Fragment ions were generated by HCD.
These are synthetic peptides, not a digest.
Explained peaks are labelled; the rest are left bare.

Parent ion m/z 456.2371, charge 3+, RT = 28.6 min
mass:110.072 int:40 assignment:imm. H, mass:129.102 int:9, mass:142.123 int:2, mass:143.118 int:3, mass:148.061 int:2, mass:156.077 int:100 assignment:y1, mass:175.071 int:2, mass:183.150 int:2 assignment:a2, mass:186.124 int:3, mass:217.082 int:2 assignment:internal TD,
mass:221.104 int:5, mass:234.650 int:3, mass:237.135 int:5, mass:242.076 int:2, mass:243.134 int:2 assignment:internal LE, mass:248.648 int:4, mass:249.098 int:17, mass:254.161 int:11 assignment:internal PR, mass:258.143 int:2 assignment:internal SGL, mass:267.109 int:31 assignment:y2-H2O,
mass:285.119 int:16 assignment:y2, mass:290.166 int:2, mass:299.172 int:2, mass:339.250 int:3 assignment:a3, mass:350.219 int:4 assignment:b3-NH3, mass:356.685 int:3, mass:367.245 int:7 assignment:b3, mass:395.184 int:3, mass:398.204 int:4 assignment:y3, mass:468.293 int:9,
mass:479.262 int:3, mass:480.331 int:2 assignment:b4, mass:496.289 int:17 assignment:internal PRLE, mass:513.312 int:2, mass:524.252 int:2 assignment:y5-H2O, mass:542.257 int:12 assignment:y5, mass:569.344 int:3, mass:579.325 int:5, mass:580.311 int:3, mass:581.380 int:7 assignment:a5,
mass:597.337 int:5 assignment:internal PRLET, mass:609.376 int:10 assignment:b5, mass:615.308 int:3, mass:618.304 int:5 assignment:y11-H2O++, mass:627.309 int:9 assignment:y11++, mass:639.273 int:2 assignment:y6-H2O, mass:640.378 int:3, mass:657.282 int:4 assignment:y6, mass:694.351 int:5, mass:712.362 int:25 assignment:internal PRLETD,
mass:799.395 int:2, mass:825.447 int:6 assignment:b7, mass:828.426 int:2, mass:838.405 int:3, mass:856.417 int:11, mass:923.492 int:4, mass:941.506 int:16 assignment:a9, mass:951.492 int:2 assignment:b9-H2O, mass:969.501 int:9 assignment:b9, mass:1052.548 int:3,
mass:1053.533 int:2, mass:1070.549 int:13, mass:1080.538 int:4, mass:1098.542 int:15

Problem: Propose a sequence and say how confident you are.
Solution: LPRLETDSGLEH
Posterior probability: 99%